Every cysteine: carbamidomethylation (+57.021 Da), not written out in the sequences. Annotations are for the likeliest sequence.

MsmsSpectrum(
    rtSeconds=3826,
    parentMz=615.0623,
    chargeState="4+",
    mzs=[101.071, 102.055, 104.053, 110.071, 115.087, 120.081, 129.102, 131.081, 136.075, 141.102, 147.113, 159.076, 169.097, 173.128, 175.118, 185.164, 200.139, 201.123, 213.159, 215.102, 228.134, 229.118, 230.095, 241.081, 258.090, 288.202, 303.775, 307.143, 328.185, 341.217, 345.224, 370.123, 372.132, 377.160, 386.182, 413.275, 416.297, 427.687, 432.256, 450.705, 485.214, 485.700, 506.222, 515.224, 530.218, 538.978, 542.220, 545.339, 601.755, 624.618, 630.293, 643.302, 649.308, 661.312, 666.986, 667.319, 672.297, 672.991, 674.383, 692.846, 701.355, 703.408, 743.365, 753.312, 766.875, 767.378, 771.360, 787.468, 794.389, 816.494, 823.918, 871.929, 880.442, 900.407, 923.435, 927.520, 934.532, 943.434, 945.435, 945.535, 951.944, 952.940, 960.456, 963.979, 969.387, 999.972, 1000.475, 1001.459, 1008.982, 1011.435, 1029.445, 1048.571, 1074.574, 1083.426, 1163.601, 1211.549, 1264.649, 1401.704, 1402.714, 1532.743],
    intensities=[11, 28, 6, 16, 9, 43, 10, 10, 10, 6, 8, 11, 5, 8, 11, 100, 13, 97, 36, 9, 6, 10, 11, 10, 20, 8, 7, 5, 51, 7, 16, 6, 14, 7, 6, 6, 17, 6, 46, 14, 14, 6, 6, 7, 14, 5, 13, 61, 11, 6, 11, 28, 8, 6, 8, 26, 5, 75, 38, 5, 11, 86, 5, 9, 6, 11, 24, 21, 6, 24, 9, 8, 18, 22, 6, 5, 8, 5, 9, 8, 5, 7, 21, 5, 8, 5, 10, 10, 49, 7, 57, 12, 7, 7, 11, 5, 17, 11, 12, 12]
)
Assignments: 147.113 y1; 416.297 y3; 545.339 y4; 674.383 y5; 787.468 y6; 934.532 y7; 1048.571 y8; 1163.601 y9; 1264.649 y10; 1401.704 y11; 701.355 y11²⁺; 1532.743 y12; 766.875 y12²⁺; 880.442 y14²⁺; 960.456 y15²⁺; 1008.982 y16²⁺; 672.991 y16³⁺; 213.159 b2; 328.185 b3; 129.102 y1-H2O; 200.139 y3-NH3²⁺; 692.846 y11-NH3²⁺; 871.929 y14-NH3²⁺; 951.944 y15-NH3²⁺; 999.972 y16-H2O²⁺; 1000.475 y16-NH3²⁺; 794.389 b7-H2O; 185.164 a2; 201.123 int(DI-CO); 215.102 int(VD); 228.134 int(NI); 229.118 int(DI); 230.095 int(PC-CO); 258.090 int(PC); 372.132 int(PCN); 485.214 int(IPCN); 753.312 int(PCNIMH); 102.055 immonium E; 104.053 immonium M; 110.071 immonium H; 120.081 immonium F; 1402.714 y11+i
Peptide call: IVDIPCNIMHTDNFLEEIRK
Reliability: very strong, 99%
Monoisotopic mass: 2456.2192 Da
Precursor error: +0.4 ppm
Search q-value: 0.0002
Protein match: Probable aminopeptidase NPEPL1 (LOC116306163, A0A6P8IY42)
Residues: 178-197
Measured neutral mass: 2456.220 Da
Likely co-fragmented peptide: ERDELQEELSAISGLR (3+), giving 175.118 y1; 288.202 y2; 345.224 y3; 432.256 y4; 530.218 b4; 643.302 b5; 703.408 y7; 771.360 b6; 816.494 y8; 900.407 b7; 945.535 y9; 1029.445 b8; 1074.574 y10

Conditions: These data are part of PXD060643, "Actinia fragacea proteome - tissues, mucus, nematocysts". Organism: Actinia fragacea. Sample conditions: extract: SDT buffer protein extract, trypsin digest. Cleaved with trypsin. Analysis was carried out on Q Exactive HF.